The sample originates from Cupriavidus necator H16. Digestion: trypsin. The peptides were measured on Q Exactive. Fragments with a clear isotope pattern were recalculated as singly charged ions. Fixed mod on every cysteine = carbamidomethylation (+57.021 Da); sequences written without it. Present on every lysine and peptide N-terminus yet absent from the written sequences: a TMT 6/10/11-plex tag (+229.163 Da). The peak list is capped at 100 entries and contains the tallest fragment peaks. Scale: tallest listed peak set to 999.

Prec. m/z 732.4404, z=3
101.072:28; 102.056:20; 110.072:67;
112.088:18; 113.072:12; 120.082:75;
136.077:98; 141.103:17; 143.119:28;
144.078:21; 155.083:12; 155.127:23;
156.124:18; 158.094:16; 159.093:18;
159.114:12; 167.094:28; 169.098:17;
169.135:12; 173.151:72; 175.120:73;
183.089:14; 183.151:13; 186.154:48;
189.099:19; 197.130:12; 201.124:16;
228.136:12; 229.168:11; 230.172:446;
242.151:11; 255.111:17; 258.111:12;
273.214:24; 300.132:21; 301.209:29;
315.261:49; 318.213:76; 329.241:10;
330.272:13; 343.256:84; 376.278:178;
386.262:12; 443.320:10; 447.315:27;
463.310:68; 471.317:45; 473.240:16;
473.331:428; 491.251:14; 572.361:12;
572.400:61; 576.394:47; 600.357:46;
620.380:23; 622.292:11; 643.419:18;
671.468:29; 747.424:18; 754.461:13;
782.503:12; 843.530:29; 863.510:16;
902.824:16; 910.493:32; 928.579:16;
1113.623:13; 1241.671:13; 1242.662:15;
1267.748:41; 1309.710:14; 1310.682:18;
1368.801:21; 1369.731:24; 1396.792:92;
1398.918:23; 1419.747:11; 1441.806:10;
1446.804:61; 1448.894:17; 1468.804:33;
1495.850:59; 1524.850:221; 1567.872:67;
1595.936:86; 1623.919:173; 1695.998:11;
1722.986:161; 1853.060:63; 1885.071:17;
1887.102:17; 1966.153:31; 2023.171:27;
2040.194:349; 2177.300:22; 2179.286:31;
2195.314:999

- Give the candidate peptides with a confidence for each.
    LQEFYKEQVVPK (confidence 99%)

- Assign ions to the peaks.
  376.278 is y(1), 473.331 is y(2), 572.400 is y(3), 671.468 is y(4), 928.579 is y(6), 643.419 is y(7)(2+), 1448.894 is y(8), 1853.060 is y(11), 343.256 is b(1), 471.317 is b(2), 600.357 is b(3), 747.424 is b(4), 910.493 is b(5), 1267.748 is b(6), 1396.792 is b(7), 1524.850 is b(8), 1623.919 is b(9), 1722.986 is b(10), 782.503 is y(5)-NH3, 315.261 is a(1), 443.320 is a(2), 572.361 is a(3), 1368.801 is a(7), 1595.936 is a(9), 2195.314 is prec, 101.072 is imm Q, 102.056 is imm E, 120.082 is imm F, 136.077 is imm Y, 230.172 is intact tag

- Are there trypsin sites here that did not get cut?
  It contains 1, located after K6.

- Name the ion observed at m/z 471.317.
  That's b(2) at m/z 471.317, in other words the first 2 residues (LQ), charge 1+.

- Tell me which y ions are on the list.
  y1, y2, y3, y4, y6, y7, y8 and y11.

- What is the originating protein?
  Large ribosomal subunit protein uL5 (rplE, Q0K631), residues 5 to 16.